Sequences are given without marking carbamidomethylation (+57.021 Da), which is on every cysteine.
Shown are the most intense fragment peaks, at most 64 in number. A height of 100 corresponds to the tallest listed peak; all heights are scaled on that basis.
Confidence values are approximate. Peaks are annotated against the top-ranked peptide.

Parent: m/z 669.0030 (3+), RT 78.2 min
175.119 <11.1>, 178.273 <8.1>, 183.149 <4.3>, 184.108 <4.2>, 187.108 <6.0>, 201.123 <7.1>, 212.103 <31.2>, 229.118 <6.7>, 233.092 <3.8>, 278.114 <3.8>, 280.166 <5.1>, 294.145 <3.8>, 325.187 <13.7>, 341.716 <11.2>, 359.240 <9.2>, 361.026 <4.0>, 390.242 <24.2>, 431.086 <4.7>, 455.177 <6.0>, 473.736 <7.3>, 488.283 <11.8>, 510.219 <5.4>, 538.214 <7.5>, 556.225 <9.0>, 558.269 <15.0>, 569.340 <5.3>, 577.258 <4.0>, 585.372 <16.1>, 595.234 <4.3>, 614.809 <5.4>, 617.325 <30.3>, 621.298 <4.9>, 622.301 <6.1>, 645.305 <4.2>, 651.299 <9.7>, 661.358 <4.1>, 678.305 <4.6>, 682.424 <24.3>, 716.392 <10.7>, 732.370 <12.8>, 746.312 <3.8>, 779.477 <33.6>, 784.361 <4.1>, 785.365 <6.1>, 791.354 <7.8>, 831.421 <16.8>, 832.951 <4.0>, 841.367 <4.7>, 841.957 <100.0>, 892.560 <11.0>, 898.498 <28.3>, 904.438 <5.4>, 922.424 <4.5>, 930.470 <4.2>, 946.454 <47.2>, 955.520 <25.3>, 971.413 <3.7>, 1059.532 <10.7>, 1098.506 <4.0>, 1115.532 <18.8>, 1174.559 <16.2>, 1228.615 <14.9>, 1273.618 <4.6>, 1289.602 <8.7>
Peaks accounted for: [(175.12, "y1 +R"), (359.24, "y3 +AL"), (488.28, "y4 +E"), (617.33, "y5 +E"), (716.39, "y6 +V"), (831.42, "y7 +D"), (1273.62, "y11"), (569.34, "b5"), (732.37, "b6 +M(+31.99)"), (473.74, "b8 2+ +VD"), (1289.60, "b11 +IDD"), (645.31, "b11 2+")]
Sequence: LRLADM(+31.99)VDIDDVEEALR
Match confidence: strong
Modifications: dioxidation on M6; Elemental formula: C83H141N23O32S; Theoretical neutral mass: 2003.9834 Da; Cleavages seen: 9 of 16; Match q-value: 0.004; Protein match: DNA replication licensing factor MCM7 (MCM7, P38132); Taxon: Saccharomyces cerevisiae; Measured neutral mass: 2003.987 Da

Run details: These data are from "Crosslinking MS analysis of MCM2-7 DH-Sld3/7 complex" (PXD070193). The sample was obtained from Saccharomyces cerevisiae. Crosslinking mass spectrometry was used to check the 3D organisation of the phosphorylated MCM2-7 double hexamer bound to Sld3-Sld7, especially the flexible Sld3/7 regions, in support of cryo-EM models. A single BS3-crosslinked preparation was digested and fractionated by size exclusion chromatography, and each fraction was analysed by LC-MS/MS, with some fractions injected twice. Peptides were produced with trypsin as the protease. The mass spectrometer used for acquisition was Orbitrap Fusion Lumos.